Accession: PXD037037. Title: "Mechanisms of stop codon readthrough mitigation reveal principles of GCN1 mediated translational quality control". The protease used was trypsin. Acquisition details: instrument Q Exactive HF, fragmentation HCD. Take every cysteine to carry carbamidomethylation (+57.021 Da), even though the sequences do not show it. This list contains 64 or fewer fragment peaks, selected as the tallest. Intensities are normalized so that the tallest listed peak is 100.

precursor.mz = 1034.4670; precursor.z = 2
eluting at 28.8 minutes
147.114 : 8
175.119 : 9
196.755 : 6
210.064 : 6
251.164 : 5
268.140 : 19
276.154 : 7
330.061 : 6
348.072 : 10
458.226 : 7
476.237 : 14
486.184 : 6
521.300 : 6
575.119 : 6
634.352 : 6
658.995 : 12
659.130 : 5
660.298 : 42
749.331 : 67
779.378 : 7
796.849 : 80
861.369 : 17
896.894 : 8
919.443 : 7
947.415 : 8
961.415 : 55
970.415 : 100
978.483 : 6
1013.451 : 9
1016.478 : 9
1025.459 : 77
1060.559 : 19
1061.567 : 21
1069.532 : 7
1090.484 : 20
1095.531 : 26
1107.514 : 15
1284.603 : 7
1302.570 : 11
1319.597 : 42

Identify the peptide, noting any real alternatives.
(-17.03)-QRPREEQAEPDGTDEAEK
Confidence in the match: 99%
Alternatives: none in contention

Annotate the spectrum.
147.11: y1, 268.14: b2, 276.15: y2, 458.23: y4-H2O, 476.24: y4, 486.18: internal PDGTD, 521.30: b4, 660.30: b11²⁺, 749.33: y7, 779.38: b6, 796.85: b14²⁺, 861.37: b15²⁺, 896.89: b16²⁺, 961.42: y9, 978.48: b8, 1025.46: p-H2O²⁺, 1090.48: b9-NH3, 1107.51: b9, 1302.57: b11-NH3, 1319.60: b11

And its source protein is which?
Myosin-4 (unc-54, P02566, Caenorhabditis elegans), residues 364 to 381.

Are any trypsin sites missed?
Yes: after R4 (1 in all).

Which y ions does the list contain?
y1, y2, y4, y7 and y9.